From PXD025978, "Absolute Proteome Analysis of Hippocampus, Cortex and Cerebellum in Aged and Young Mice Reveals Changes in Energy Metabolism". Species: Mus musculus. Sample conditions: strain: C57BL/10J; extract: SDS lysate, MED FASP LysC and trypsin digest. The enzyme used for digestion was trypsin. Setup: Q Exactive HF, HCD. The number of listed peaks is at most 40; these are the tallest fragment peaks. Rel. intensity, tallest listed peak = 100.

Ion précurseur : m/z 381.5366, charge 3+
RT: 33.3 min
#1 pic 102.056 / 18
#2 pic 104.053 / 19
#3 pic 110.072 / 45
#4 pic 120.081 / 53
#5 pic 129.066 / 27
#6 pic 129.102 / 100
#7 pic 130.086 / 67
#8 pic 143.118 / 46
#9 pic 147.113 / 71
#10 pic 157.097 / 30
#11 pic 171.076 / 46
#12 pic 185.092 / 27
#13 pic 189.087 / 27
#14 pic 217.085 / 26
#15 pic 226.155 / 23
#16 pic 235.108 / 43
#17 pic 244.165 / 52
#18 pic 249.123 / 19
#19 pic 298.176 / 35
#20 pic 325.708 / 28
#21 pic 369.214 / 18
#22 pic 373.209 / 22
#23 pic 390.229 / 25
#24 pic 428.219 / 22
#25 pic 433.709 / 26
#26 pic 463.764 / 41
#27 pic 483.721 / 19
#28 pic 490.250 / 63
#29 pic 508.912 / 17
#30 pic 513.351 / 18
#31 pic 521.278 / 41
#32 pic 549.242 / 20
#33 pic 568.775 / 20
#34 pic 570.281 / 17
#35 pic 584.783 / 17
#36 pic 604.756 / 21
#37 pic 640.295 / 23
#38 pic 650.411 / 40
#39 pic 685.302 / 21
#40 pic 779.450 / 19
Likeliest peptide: TDFEHRIPK, probability 99%
Modifications: none
Precursor error: -0.0 ppm
Backbone bonds with an ion: 7 of 8
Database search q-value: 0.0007
Precursor neutral mass: 1141.588 Da
Specificity: one end was not made by the enzyme
Peak labels:
m/z 147.113: y1+
m/z 244.165: y2+
m/z 513.351: y4+
m/z 650.411: y5+
m/z 325.708: y5++
m/z 779.450: y6+
m/z 390.229: y6++
m/z 463.764: y7++
m/z 521.278: y8++
m/z 217.085: b2+
m/z 129.102: y1-H2O+
m/z 130.086: y1-NH3+
m/z 226.155: y2-H2O+
m/z 189.087: a2+
m/z 570.281: int FEHR
m/z 102.056: imm. E
m/z 110.072: imm. H
m/z 120.081: imm. F